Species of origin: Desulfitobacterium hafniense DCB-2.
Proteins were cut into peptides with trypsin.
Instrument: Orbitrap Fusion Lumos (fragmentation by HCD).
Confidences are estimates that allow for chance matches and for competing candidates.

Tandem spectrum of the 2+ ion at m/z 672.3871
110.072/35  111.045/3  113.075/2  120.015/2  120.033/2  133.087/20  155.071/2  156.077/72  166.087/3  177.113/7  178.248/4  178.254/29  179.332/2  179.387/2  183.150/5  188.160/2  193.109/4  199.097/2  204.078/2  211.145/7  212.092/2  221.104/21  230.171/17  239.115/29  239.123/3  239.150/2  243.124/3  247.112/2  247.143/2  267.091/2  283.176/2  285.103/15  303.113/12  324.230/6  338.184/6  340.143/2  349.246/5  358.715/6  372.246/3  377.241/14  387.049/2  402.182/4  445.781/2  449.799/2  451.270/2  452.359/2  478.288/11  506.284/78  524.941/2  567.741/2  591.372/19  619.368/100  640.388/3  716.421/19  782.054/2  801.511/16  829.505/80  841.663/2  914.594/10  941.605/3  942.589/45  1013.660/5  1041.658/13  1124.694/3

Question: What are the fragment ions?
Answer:
156.08	y1
303.11	y2
402.18	y3
377.24	b1
506.28	b2
619.37	b3
716.42	b4
829.51	b5
942.59	b6
1041.66	b7
239.12	y2-CH4SO
285.10	y2-H2O
338.18	y3-CH4SO
451.27	y4-CH4SO
1124.69	b8-CH4SO
349.25	a1
478.29	a2
591.37	a3
801.51	a5
914.59	a6
1013.66	a7
640.39	precursor-CH4SO²⁺
183.15	internal IP-CO
211.15	internal IP
247.11	internal VM[+15.9949]
324.23	internal IPL
110.07	H immonium
230.17	cleaved tag

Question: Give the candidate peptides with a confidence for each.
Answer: [+229.1629]-FEIPLLVM[+15.9949]H
Assignment confidence: 99%

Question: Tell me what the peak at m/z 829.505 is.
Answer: For m/z 829.505, the assignment is b5: the first 5 residues (FEIPL), charge 1+.

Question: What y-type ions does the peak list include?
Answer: y1, y2 and y3.

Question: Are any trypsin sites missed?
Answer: None present.

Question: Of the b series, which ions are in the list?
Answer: b1, b2, b3, b4, b5, b6 and b7.